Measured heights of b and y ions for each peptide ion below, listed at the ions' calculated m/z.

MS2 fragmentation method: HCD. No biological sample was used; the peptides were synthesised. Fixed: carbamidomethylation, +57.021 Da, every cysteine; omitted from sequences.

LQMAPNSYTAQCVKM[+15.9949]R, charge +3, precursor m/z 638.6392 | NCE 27
175.119,5 <y(1)>
242.150,51 <b(2)>
322.154,2 <y(2)>
373.190,13 <b(3)>
444.228,5 <b(4)>
450.249,1 <y(3)>
586.781,2 <y(9)^2+>
630.297,5 <y(10)^2+>
655.323,2 <b(6)>
687.319,6 <y(11)^2+>
709.348,3 <y(5)>
735.845,100 <y(12)^2+>
771.364,41 <y(13)^2+>
836.884,88 <y(14)^2+>
900.913,2 <y(15)^2+>
908.444,5 <y(7)>
1009.492,5 <y(8)>
1172.555,2 <y(9)>
1259.587,2 <y(10)>
1373.630,2 <y(11)>
1470.683,1 <y(12)>

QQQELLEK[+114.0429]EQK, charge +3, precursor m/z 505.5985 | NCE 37
147.113,39 <y(1)>
257.124,22 <b(2)>
275.171,35 <y(2)>
385.183,14 <b(3)>
404.214,22 <y(3)>
444.743,15 <y(6)^2+>
514.226,65 <b(4)>
627.310,22 <b(5)>
646.352,88 <y(4)>
775.394,100 <y(5)>
888.479,67 <y(6)>

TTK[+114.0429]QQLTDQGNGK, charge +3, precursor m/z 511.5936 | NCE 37
147.113,18 <y(1)>
203.103,19 <b(2)>
204.134,25 <y(2)>
252.132,4 <y(5)^2+>
318.177,20 <y(3)>
375.199,55 <y(4)>
445.241,12 <b(3)>
503.257,34 <y(5)>
573.299,9 <b(4)>
618.284,60 <y(6)>
701.358,25 <b(5)>
719.332,100 <y(7)>
832.416,21 <y(8)>
960.474,6 <y(9)>

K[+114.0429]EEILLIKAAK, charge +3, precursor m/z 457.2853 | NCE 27
147.113,22 <y(1)>
218.150,6 <y(2)>
265.687,16 <y(5)^2+>
289.187,22 <y(3)>
322.229,26 <y(6)^2+>
372.188,12 <b(2)>
378.771,22 <y(7)^2+>
417.282,59 <y(4)>
435.313,13 <y(8)^2+>
499.834,23 <y(9)^2+>
501.230,30 <b(3)>
530.366,95 <y(5)>
564.355,27 <y(10)^2+>
612.372,7 <b(10)^2+>
614.314,88 <b(4)>
643.450,100 <y(6)>
727.398,68 <b(5)>
756.534,37 <y(7)>
840.483,27 <b(6)>
869.618,5 <y(8)>
953.567,12 <b(7)>
998.661,5 <y(9)>

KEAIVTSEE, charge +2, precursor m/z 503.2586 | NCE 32
148.060,100 <y(1)>
258.145,15 <b(2)>
277.103,15 <y(2)>
329.182,9 <b(3)>
364.135,13 <y(3)>
442.266,38 <b(4)>
465.183,9 <y(4)>
541.334,45 <b(5)>
564.251,5 <y(5)>
642.382,18 <b(6)>
729.414,24 <b(7)>
858.457,20 <b(8)>